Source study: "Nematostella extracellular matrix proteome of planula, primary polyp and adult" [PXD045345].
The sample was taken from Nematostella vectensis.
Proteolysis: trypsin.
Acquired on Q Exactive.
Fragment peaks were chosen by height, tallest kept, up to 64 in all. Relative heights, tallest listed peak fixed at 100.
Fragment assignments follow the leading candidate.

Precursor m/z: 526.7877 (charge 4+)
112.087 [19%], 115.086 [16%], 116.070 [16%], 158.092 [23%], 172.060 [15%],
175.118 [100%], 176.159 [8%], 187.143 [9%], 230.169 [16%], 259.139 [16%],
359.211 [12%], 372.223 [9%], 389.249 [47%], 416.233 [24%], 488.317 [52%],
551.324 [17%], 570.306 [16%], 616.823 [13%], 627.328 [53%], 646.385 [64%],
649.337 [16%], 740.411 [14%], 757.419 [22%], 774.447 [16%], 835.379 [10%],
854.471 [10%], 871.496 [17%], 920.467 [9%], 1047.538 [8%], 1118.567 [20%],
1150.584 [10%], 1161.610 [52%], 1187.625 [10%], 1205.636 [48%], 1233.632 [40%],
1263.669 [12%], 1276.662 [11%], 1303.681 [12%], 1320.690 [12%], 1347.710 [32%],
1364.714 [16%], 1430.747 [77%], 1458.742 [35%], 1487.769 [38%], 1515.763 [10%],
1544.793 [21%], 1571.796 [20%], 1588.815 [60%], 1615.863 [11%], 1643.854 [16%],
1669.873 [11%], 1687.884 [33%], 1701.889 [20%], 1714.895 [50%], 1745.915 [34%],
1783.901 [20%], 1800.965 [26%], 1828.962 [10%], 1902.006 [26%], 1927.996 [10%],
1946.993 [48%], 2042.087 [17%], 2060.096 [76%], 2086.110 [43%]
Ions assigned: nothing assigned
Proposed sequence: none found